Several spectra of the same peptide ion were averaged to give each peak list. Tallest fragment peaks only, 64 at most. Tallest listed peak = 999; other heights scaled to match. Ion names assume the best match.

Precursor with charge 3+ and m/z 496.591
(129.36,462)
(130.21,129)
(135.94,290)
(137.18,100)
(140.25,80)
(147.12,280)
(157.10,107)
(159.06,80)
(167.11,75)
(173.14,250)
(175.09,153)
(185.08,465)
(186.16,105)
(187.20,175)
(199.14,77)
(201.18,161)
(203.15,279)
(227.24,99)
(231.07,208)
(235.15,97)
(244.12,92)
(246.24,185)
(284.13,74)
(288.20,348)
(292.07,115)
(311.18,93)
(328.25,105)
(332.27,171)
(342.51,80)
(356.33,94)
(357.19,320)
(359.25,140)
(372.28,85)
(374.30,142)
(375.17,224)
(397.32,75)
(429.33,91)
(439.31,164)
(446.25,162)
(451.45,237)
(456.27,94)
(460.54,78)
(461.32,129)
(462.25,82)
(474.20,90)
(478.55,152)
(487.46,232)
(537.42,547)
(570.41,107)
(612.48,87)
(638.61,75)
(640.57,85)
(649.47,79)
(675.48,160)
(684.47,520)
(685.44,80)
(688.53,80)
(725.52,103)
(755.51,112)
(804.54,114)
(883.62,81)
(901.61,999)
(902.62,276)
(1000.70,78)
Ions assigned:
147.12  y1
332.27  y3
461.32  y4
675.48  y6
804.54  y7
901.61  y8
451.45  y8(2+)
1000.70  y9
201.18  b2
684.47  b7
173.14  a2
288.20  a3
685.44  b7 13C
902.62  y8 13C
Candidate peptides:
1) ISN[Deamidated]GDVPETIEGKK	99%
Modifications: deamidation on N3
Matched intensity: 34%

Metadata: The sample material stems from Zea mays. Fragmentation was carried out by HCD. The fragment scans are low resolution (about ±0.5 m/z).